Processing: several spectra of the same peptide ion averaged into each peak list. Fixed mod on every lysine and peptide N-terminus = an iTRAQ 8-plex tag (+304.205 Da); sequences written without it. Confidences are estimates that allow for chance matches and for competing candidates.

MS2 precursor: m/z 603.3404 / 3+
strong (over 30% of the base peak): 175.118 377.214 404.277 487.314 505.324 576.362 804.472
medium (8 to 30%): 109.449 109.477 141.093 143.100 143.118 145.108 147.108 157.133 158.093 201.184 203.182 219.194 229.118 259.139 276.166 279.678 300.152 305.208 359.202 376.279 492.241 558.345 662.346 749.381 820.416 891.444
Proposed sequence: VTALDLAASGIDTTR
Conf.: secure, 99%
Mods: only the fixed ones | Monoisotopic mass: 1806.9994 Da | Source protein: Methylesterase 2 (MES2, O80476) | Protein's organism: Arabidopsis thaliana
Annotation: y1+ 175.118; y2+ 276.166; y3+ 377.214; y4+ 492.241; y6+ 662.346; y7+ 749.381; y8+ 820.416; y9+ 891.444; b1+ 404.277; b2+ 505.324; b3+ 576.362; b5+ 804.472; y1-NH3+ 158.093; y2-NH3+ 259.139; y3-H2O+ 359.202; b2-H2O+ 487.314; b3-H2O+ 558.345; a1+ 376.279; internal-LD 229.118; internal-ALD 300.152; tag ion 305.208

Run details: The sample under study is from Arabidopsis thaliana. Peptide fragmentation: HCD.